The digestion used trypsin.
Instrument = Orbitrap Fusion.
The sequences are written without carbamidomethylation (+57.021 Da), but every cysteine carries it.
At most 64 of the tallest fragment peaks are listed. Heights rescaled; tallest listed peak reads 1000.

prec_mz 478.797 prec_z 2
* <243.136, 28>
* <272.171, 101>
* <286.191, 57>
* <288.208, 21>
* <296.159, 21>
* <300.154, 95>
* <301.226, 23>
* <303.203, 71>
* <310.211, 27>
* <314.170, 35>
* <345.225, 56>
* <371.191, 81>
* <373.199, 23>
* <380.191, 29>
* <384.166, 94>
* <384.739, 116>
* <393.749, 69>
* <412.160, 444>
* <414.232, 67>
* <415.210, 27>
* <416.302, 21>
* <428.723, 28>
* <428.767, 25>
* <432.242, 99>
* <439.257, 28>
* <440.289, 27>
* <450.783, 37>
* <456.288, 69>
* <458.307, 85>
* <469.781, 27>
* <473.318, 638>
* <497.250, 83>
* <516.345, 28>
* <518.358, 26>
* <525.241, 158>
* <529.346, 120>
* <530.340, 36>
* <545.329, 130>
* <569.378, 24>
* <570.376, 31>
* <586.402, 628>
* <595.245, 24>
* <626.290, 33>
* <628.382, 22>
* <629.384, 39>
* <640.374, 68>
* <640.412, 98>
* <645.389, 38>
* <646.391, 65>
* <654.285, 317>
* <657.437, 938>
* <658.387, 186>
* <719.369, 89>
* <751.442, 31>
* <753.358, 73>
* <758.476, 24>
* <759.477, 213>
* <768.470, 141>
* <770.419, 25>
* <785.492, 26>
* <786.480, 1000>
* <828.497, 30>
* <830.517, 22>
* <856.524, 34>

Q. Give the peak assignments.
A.
473.318  y4
586.402  y5
657.437  y6
786.480  y7
300.154  b3
371.191  b4
456.288  y4-17
569.378  y5-17
640.412  y6-17
768.470  y7-18
384.739  y7-18^2+
296.159  int. LEA-18
314.170  int. LEA

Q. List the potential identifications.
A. GLEALGLRK (99%)

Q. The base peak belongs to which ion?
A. m/z 786.480 is identified as y7, representing the last 7 residues (EALGLRK), charge 1+.